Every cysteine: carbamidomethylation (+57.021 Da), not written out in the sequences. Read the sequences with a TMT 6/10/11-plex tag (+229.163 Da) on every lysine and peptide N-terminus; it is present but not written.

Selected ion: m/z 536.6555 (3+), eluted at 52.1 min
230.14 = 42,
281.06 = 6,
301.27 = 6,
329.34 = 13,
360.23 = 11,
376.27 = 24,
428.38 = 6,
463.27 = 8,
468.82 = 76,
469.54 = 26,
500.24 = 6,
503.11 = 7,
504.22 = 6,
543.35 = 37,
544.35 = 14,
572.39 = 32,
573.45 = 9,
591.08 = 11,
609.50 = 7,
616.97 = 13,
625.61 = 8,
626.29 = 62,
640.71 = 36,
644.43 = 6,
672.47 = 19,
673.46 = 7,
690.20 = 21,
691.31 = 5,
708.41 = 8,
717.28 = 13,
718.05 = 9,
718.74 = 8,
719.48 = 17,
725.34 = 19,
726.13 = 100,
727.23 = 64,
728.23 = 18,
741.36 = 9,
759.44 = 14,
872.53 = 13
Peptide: VVDESLFGRK, probability 99%
Molecular formula: C67[13C]8H124N16[15N]2O20; Monoisotopic mass: 1606.9448 Da; Error: -0.1 ppm; Matched intensity: 43%; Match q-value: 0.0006; Organism: Pelagomonas calceolata; Measured neutral mass: 1606.945 Da; Order taken from the database: F7-R9
Peak annotations: a1+ = 301.27 | b1+ = 329.34 | y1+ = 376.27 | b2+ = 428.38 | y6++ = 468.82 | b3+ = 543.35 | b3+ isotope = 544.35 | y3-NH3+ = 572.39 | y3-NH3+ isotope = 573.45 | y8++ = 591.08 | b9++ = 616.97 | y9++ = 640.71 | a4+ = 644.43 | b4+ = 672.47 | b4+ isotope = 673.46 | y4-NH3+ = 719.48 | b5+ = 759.44 | b6+ = 872.53

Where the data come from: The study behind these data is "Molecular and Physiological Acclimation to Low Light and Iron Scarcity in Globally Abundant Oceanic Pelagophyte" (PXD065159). Sampled organism(s): Pelagomonas calceolata. Conditions of this sample: strain: CCMP1756; material: cells; medium: Aquil synthetic seawater; mixed conditions: iron replete, deplete and resupply at high and low light, day and night, plus pooled reference; fraction: 4. The peptides come from proteins digested with trypsin. Instrument: LTQ Orbitrap Velos (fragmentation by CID). MS2 resolution: low (0.5 m/z tolerance).